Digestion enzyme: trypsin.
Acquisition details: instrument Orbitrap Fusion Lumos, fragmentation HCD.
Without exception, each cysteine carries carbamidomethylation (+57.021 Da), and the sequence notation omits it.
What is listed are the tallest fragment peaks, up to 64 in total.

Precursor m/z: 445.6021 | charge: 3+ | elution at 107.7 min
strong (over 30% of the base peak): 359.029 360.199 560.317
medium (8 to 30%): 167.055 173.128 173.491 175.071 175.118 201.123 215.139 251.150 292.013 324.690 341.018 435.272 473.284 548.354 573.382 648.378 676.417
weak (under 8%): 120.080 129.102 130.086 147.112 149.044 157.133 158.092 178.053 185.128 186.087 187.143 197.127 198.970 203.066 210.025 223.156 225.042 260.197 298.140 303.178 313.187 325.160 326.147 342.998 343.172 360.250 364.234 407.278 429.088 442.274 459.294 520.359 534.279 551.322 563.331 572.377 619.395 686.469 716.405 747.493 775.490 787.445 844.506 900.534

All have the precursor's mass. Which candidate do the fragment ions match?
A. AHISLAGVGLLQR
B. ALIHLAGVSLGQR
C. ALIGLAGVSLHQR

Answer: B, ALIHLAGVSLGQR. Series b and y, matched ions: 2 for A, 14 for B and 3 for C.

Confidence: firm
Matched peaks:
* 360.199 = y3
* 560.317 = y5
* 676.417 = b7
* 473.284 = y4
* 175.118 = y1
* 435.272 = b4
* 548.354 = b5
* 157.133 = a2
* 364.234 = LIH internal
* 844.506 = b9-H2O
* 775.490 = b8
* 619.395 = b6
* 787.445 = y8
* 900.534 = y9
* 185.128 = b2
* 716.405 = y7
* 520.359 = a5
* 407.278 = a4
* 343.172 = y3-NH3
* 303.178 = y2
* 747.493 = a8
* 158.092 = y1-NH3